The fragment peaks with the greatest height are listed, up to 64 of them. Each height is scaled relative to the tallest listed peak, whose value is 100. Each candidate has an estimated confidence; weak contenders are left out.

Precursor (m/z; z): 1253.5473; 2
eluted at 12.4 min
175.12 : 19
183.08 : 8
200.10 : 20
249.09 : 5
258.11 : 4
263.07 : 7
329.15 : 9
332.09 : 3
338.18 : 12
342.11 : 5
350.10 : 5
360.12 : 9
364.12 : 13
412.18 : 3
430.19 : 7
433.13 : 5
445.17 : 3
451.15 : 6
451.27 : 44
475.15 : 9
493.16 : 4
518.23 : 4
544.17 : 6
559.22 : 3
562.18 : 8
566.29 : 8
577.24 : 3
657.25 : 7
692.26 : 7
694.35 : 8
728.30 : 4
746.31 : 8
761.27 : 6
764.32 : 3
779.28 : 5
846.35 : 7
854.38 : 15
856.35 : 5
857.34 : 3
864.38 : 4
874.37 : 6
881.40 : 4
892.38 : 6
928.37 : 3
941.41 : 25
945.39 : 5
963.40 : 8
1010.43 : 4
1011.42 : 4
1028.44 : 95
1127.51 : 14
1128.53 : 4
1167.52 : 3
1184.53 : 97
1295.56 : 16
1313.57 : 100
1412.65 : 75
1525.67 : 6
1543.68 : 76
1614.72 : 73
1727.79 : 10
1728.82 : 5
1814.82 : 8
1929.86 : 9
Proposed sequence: AQETM[Oxidation]DSLAMVEGVSSC[Carbamidomethyl]QDLYR (99%)
Modified residues: oxidation on M5 and carbamidomethylation on C17
Formula: C101H164N28O40S3
Calculated monoisotopic mass: 2505.0822 Da
Bond coverage: 20 of 21
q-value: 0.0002
Precursor neutral mass: 2505.080 Da
Residues the ladder does not order: A1-Q2
Annotated peaks:
- y1, 175.12
- b2-NH3, 183.08
- b2, 200.10
- int. TM[Oxidation], 249.09
- int. QE, 258.11
- int. M[Oxidation]D, 263.07
- b3, 329.15
- int. M[Oxidation]DS-H2O, 332.09
- y2, 338.18
- int. M[Oxidation]DS, 350.10
- int. TM[Oxidation]D, 364.12
- b4-H2O, 412.18
- b4, 430.19
- int. TM[Oxidation]DS, 451.15
- y3, 451.27
- int. ETM[Oxidation]D, 493.16
- b5-H2O, 559.22
- y4, 566.29
- b6, 692.26
- y5, 694.35
- b7-H2O, 761.27
- b7, 779.28
- y6, 854.38
- a8, 864.38
- b8-H2O, 874.37
- b8, 892.38
- y7, 941.41
- b9-H2O, 945.39
- b9, 963.40
- y8-H2O, 1010.43
- y8-NH3, 1011.42
- y8, 1028.44
- y9, 1127.51
- y10-NH3, 1167.52
- y10, 1184.53
- y11-H2O, 1295.56
- y11, 1313.57
- y12, 1412.65
- y13-H2O, 1525.67
- y13, 1543.68
- y14, 1614.72
- y15, 1727.79
- y16, 1814.82
- y17, 1929.86

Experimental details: The protease here was trypsin. These spectra were measured on Orbitrap Fusion Lumos.